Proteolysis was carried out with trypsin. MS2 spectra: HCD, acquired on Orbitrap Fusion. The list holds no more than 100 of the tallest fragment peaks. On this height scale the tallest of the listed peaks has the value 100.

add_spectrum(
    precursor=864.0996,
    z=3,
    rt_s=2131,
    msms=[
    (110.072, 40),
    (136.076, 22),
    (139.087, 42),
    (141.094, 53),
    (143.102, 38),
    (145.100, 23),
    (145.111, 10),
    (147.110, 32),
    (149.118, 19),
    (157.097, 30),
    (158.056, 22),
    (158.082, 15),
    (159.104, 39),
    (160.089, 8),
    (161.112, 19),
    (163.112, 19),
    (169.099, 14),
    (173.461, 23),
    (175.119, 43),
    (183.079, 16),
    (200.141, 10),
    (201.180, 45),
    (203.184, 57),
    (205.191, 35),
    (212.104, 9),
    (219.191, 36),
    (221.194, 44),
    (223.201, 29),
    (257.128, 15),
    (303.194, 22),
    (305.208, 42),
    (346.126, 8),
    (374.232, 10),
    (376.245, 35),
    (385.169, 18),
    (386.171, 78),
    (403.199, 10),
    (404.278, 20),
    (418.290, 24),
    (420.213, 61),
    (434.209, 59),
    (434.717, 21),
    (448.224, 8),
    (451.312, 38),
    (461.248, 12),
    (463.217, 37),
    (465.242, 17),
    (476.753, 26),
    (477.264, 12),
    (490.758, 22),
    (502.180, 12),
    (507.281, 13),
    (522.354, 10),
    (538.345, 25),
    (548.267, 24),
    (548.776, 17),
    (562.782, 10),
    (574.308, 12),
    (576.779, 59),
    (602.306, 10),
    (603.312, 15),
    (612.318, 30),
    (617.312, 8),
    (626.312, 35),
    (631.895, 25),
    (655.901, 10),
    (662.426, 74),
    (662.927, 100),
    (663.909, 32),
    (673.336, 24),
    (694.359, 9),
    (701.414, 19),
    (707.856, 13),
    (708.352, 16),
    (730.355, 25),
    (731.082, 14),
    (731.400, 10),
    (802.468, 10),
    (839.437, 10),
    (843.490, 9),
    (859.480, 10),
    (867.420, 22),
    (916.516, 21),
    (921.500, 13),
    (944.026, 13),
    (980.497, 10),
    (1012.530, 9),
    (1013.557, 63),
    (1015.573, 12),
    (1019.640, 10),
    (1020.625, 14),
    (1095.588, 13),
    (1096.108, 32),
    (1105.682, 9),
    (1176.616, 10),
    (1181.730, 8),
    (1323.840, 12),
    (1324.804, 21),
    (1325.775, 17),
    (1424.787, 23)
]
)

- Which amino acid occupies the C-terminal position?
  Lysine, written K.

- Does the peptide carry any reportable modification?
  Reportable modification: yes; an iTRAQ 8-plex tag on the N-terminus, carbamidomethylation on C1, deamidation on N7 and an iTRAQ 8-plex tag on K18.

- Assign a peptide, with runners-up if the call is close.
  (+304.21)-C(+57.02)HAGHLN(+0.98)GVYYPGGTYSK(+304.21)
Estimated probability: 99%

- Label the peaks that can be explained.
  110.072: imm(H); 136.076: imm(Y); 212.104: int(PGG); 434.209: b5 2+; 451.312: y1; 465.242: b1; 490.758: b6 2+; 507.281: y7 2+; 538.345: y2; 548.267: b7 2+; 574.308: a2; 576.779: b8 2+; 602.306: b2; 617.312: b9-H2O 2+; 626.312: b9 2+; 673.336: b3; 701.414: y3; 707.856: b10 2+; 708.352: b10 2+ isotope; 730.355: b4; 802.468: y4; 859.480: y5; 867.420: b5; 916.516: y6; 980.497: b6; 1013.557: y7; 1176.616: y8

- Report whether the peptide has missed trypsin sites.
  Missed cleavages: none.

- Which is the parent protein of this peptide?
  Fibrinogen gamma chain (FGG, A0A8D1JIK3), residues 366 to 383.